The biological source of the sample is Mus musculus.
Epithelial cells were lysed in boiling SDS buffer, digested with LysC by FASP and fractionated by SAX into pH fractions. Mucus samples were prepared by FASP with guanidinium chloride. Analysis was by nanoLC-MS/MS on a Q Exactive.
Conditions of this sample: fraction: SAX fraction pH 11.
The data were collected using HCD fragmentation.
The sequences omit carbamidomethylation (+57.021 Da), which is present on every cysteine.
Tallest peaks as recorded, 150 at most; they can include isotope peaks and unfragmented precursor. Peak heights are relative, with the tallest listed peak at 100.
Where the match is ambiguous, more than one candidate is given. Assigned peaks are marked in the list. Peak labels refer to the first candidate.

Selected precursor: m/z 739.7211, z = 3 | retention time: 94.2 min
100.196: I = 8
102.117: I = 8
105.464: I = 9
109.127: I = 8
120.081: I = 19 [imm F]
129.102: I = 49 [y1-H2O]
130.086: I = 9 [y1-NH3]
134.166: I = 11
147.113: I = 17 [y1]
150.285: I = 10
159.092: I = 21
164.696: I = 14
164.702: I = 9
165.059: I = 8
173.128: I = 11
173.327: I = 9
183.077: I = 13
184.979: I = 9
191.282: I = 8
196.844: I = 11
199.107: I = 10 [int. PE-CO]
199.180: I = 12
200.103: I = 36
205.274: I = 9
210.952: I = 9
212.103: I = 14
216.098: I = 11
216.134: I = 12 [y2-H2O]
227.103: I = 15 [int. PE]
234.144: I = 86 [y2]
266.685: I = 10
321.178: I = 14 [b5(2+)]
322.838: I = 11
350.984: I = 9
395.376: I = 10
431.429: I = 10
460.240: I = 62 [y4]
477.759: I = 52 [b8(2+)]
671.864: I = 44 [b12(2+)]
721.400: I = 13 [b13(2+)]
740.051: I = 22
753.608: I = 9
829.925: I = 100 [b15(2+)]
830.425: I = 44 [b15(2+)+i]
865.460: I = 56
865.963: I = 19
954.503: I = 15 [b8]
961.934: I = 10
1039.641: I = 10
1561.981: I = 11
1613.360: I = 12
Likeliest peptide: VNDRRVVDGIFAVCGVPESK [0.90]
Mods: only the fixed ones
Calculated mass: 2216.1372 Da
Bonds covered: 8 of 19
Protein: Histidine--tRNA ligase, mitochondrial (Hars2, Q99KK9)
Species: Mus musculus
Order not shown by the fragments: V1-R5, V6-D8, G9-A12, C14-G15, P17-E18